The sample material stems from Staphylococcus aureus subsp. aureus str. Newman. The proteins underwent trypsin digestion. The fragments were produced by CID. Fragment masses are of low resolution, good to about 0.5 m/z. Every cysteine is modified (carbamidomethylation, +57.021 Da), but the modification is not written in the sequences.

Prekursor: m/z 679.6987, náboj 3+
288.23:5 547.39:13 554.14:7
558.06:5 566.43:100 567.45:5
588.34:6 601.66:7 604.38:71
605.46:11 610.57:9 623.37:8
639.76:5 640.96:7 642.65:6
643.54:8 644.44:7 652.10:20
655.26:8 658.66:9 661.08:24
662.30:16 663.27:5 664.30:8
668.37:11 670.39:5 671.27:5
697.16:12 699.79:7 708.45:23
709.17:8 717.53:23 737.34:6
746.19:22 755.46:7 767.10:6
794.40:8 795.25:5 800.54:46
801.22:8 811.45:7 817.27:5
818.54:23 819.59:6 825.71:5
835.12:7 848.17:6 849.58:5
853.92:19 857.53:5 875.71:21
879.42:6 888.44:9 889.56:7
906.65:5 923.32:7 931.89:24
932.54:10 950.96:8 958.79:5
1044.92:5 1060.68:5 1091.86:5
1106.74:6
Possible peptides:
#1 KLASSGNYDAVITLGCVIR (0.99)
Mods: only the fixed ones | Formula: C88H149N25O28S | Monoisotopic mass: 2036.0725 Da | Matched intensity: 44% | Precursor neutral mass: 2036.074 Da
Matched peaks:
ion	m/z
y2	288.23
y4	547.39
y5	604.38
y5+i	605.46
b12^2	610.57
b13-18^2	652.10
b13^2	661.08
b14-18^2	708.45
y6	717.53
b15^2	746.19
y7-18	800.54
y7	818.54
b17^2	875.71
b18^2	931.89
b11	1106.74